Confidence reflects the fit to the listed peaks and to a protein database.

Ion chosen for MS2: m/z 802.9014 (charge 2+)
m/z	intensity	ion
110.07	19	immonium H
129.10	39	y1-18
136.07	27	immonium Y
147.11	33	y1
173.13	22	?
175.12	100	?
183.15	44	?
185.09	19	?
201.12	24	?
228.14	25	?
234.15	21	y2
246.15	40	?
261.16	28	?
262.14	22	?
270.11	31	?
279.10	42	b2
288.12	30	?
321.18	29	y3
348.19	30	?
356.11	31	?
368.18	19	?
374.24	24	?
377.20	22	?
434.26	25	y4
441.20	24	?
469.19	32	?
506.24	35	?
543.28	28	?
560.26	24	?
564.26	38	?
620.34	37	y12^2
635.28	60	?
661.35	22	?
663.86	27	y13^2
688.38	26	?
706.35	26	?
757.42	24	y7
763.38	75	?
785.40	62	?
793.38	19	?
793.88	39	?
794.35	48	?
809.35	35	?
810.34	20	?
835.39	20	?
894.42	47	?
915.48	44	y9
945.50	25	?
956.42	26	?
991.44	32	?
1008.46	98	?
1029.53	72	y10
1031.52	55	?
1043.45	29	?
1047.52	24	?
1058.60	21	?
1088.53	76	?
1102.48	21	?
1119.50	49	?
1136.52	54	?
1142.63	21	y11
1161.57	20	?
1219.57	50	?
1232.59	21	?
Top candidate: YDSPINSASHVLSSK, 0.99
Formula: C69H109N19O25; Monoisotopic mass: 1603.7842 Da; Precursor error: +2.5 ppm; Bonds covered: 10 of 14; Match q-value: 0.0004; Source protein: Actin binding LIM protein 1 (ABLIM1, A0A3Q1MQ81); Protein positions: 695-709; Species: Bos taurus; Neutral mass: 1603.788 Da

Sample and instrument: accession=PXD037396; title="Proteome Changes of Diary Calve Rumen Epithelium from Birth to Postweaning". Sample species: Bos taurus. Conditions of this sample: strain: Holstein; material: rumen epithelium. The protease here was trypsin. Tandem mass spectra were obtained on Q Exactive HF by means of HCD fragmentation.